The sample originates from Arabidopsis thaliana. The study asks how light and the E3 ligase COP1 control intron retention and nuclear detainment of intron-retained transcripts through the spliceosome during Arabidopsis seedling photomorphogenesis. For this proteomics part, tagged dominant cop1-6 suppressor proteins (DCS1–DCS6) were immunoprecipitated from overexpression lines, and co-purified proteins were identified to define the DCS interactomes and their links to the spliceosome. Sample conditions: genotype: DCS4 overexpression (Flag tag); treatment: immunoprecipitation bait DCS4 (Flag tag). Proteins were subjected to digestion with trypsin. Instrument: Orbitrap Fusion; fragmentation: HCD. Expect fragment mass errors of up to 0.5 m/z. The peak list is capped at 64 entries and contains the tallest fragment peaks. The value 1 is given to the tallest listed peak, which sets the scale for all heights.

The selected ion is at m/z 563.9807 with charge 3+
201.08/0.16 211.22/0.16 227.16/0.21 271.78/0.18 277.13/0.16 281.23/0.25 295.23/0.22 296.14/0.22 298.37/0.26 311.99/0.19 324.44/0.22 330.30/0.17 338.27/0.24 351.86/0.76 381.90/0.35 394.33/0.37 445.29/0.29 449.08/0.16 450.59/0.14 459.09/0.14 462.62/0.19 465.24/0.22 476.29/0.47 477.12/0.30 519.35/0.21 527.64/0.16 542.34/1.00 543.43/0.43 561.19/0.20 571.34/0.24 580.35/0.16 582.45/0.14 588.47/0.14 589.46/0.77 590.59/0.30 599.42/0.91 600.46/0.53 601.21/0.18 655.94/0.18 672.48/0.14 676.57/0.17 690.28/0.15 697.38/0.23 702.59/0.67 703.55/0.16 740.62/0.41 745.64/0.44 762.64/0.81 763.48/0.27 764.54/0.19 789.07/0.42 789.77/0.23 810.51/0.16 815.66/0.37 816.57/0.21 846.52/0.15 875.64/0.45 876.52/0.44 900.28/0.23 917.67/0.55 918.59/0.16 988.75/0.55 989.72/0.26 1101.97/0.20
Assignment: IPSPGHILIYGPPGSGK - firm, 99%
Molecular formula: C79H124N20O21; Matched intensity: 56%; Residues the ladder does not order: P4-H6, P13-K17
Peak labels: b2 (211.22) | y6²⁺ (271.78) | b6²⁺ (295.23) | b3 (298.37) | y4-H2O (330.30) | b7²⁺ (351.86) | y8²⁺ (381.90) | y5 (445.29) | b9²⁺ or y14³⁺ (465.24) | y6 (542.34) | y6 isotope (543.43) | y7-NH3 (582.45) | b6 (589.46) | b6 isotope (590.59) | y7 (599.42) | y14²⁺ (697.38) | b7 (702.59) | b7 isotope (703.55) | y15²⁺ (740.62) | y8 (762.64) | y8 isotope (763.48) | y16²⁺ (789.07) | b8 (815.66) | b8 isotope (816.57) | y9 (875.64) | y10 (988.75) | y10 isotope (989.72)